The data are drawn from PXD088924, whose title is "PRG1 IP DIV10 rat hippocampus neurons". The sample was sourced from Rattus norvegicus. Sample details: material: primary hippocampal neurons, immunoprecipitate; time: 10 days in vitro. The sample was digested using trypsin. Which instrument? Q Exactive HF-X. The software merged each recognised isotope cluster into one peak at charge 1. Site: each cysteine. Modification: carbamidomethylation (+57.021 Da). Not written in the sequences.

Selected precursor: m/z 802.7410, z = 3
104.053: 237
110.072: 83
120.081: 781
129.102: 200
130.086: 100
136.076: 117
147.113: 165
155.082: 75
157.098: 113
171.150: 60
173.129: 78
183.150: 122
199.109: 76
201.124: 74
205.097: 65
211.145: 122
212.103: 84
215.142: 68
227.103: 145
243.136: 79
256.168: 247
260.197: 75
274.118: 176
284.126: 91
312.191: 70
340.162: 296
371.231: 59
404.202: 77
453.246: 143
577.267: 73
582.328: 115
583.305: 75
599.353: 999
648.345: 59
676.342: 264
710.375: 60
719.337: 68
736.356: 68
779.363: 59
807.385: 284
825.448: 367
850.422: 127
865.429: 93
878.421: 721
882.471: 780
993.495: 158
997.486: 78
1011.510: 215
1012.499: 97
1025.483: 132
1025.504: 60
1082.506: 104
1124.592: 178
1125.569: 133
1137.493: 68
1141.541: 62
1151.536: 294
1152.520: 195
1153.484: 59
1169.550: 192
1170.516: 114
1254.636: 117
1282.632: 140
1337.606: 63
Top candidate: YRDAAVMAFGSILEGPEPNQLK, 99%
Modified residues: none
Formula: C107H168N28O33S
Precursor mass error: -1.6 ppm
Share of listed intensity explained: 81%
Precursor neutral mass: 2405.201 Da
What each peak is:
104.053: 237 [imm. M]
110.072: 83 [?]
120.081: 781 [imm. F]
129.102: 200 [y1-H2O]
130.086: 100 [y1-NH3]
136.076: 117 [imm. Y]
147.113: 165 [y1]
155.082: 75 [int(GP)]
157.098: 113 [?]
171.150: 60 [?]
173.129: 78 [int(SI-CO)]
183.150: 122 [?]
199.109: 76 [int(PE-CO)]
201.124: 74 [int(SI)]
205.097: 65 [int(FG)]
211.145: 122 [?]
212.103: 84 [int(PN)]
215.142: 68 [?]
227.103: 145 [int(PE)]
243.136: 79 [y4-NH3^2+]
256.168: 247 [?]
260.197: 75 [y2]
274.118: 176 [?]
284.126: 91 [int(EGP)]
312.191: 70 [?]
340.162: 296 [int(PNQ)]
371.231: 59 [y3-NH3]
404.202: 77 [b7^2+]
453.246: 143 [int(PNQL)]
577.267: 73 [b5]
582.328: 115 [y5-NH3]
583.305: 75 [?]
599.353: 999 [y5]
648.345: 59 [a6]
676.342: 264 [b6]
710.375: 60 [y6-H2O]
719.337: 68 [?]
736.356: 68 [?]
779.363: 59 [?]
807.385: 284 [b7]
825.448: 367 [y7]
850.422: 127 [a8]
865.429: 93 [?]
878.421: 721 [b8]
882.471: 780 [y8]
993.495: 158 [y9-H2O]
997.486: 78 [?]
1011.510: 215 [y9]
1012.499: 97 [?]
1025.483: 132 [b9]
1025.504: 60 [?]
1082.506: 104 [b10]
1124.592: 178 [y10]
1125.569: 133 [?]
1137.493: 68 [?]
1141.541: 62 [a11]
1151.536: 294 [b11-H2O]
1152.520: 195 [b11-NH3]
1153.484: 59 [?]
1169.550: 192 [b11]
1170.516: 114 [?]
1254.636: 117 [a12]
1282.632: 140 [b12]
1337.606: 63 [?]